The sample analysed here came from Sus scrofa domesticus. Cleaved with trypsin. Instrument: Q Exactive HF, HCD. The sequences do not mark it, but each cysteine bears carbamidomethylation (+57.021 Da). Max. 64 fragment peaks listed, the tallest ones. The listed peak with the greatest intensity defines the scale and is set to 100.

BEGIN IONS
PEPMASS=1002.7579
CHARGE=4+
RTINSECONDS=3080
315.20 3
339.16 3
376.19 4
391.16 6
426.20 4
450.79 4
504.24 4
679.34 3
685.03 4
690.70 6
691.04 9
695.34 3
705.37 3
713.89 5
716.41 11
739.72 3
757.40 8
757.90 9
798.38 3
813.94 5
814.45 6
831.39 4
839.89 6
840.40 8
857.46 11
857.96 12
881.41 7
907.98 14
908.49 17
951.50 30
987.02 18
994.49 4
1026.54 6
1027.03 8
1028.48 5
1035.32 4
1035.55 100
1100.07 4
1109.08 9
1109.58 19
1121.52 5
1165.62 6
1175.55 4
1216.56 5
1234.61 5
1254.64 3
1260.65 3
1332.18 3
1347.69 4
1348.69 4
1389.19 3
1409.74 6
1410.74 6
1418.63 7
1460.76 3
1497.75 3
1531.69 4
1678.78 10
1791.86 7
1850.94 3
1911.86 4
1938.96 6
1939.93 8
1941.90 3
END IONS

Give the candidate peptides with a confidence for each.
LFDQFFGEHLLESDLFPASTSLSPFYFRPPSFLR
Conf.: confident

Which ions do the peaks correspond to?
716.41 -> y6 | 713.89 -> y11^2 | 757.40 -> y12^2 | 813.94 -> y13^2 | 857.46 -> y14^2 | 907.98 -> y15^2 | 951.50 -> y16^2 | 987.02 -> y17^2 | 1035.55 -> y18^2 | 690.70 -> y18^3 | 1109.08 -> y19^2 | 739.72 -> y19^3 | 1165.62 -> y20^2 | 376.19 -> b3 | 504.24 -> b4 | 798.38 -> b6 | 1121.52 -> b9 | 1234.61 -> b10 | 1347.69 -> b11 | 1678.78 -> b14 | 839.89 -> b14^2 | 1791.86 -> b15 | 1938.96 -> b16 | 1409.74 -> y11-17 | 705.37 -> y11-17^2 | 1026.54 -> y18-18^2 | 1027.03 -> y18-17^2 | 1100.07 -> y19-18^2 | 1216.56 -> b10-18 | 831.39 -> b14-17^2 | 391.16 -> int. FDQ | 691.04 -> y18^3+i | 757.90 -> y12^2+i | 814.45 -> y13^2+i | 857.96 -> y14^2+i | 908.49 -> y15^2+i | 1109.58 -> y19^2+i | 1348.69 -> b11+i | 1410.74 -> y11-17+i